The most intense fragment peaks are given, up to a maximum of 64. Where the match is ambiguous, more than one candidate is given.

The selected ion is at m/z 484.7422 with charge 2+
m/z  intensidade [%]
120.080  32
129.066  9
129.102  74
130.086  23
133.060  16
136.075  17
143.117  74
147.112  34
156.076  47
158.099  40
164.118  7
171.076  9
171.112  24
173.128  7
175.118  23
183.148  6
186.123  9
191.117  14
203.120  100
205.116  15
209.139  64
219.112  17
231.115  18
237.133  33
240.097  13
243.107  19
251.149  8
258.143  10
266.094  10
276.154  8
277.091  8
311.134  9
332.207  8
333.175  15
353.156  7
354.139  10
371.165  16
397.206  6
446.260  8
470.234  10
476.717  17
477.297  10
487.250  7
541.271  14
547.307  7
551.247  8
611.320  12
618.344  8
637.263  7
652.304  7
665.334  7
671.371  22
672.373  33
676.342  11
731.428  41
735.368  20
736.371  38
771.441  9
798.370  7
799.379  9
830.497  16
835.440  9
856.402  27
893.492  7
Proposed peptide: GIEQAVQSH
Match confidence: confident, 99%
Modifications: none; Elemental formula: C40H65N13O15; Calculated monoisotopic mass: 967.4723 Da; Bond coverage: 6 of 8; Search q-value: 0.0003; Source protein: MICOS complex subunit Mic60 (Immt, Q8CAQ8); Organism: Mus musculus; Specificity: one end was not made by the enzyme; Order taken from the database: G1-I2, E3-Q4
Fragment annotation:
  143.117 a2
  156.076 y1
  171.112 b2
  243.107 y2
  353.156 y3-H2O
  354.139 y3-NH3
  371.165 y3
  470.234 y4
  541.271 y5
  652.304 y6-NH3
  798.370 y7

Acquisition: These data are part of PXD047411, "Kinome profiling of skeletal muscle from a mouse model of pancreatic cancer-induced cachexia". The biological source of the sample is Mus musculus. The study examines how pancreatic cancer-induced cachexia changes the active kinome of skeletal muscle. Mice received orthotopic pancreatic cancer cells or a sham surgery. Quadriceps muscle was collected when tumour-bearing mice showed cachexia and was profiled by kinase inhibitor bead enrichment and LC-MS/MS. Sample conditions: strain: C57BL/6J; material: quadriceps muscle; extract: multiplexed kinase inhibitor bead enrichment. Digestion was done with trypsin. The peptide ions were fragmented by HCD; the mass spectrometer was Q Exactive HF.